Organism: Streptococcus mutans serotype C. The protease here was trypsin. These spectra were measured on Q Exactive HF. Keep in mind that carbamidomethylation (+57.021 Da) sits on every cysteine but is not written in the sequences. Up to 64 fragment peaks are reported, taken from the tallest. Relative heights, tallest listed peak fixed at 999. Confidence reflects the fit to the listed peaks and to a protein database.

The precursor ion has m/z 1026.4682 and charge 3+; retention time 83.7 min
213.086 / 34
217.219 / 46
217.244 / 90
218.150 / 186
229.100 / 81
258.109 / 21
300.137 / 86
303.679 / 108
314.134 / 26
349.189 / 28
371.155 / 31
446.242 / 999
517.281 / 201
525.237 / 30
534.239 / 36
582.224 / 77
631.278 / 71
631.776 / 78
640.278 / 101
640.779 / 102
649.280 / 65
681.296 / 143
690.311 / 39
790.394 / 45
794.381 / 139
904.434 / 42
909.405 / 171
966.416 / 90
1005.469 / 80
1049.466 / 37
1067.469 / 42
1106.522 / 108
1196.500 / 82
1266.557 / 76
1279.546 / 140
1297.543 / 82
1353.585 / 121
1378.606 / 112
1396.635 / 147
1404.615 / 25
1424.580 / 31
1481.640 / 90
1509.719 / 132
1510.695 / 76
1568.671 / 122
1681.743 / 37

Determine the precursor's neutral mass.
3076.383 Da, which is the difference m/z − 1.00728 multiplied by 3.

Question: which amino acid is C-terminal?
Lysine, written K.

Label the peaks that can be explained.
218.150: y2; 229.100: PM internal; 300.137: APM internal; 349.189: y3; 446.242: y4; 517.281: y5; 525.237: b10-H2O++; 534.239: b10++; 582.224: b5; 640.278: b12-H2O++; 640.779: b12-NH3++; 649.280: b12++; 681.296: b6; 690.311: b13-NH3++; 790.394: y7; 794.381: b7; 904.434: y8; 909.405: b8; 966.416: b9; 1005.469: y9; 1049.466: b10-H2O; 1067.469: b10; 1106.522: y10; 1196.500: b11; 1266.557: y11; 1279.546: b12-H2O; 1297.543: b12; 1353.585: y12; 1378.606: b13-H2O; 1396.635: b13; 1481.640: y14; 1509.719: b14; 1568.671: y15; 1681.743: y16

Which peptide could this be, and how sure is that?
{"NTNHDVLDGTETVISGASCTTNCLAPMAK": "secure, 99%"}

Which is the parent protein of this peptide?
Glyceraldehyde-3-phosphate dehydrogenase (gapC, Q8DVV3), residues 135 to 163.

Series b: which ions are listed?
b5, b6, b7, b8, b9, b10, b11, b12, b13 and b14.

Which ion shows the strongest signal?
The identity of the m/z 446.242 peak is y4: the last 4 residues (PMAK), charge 1+.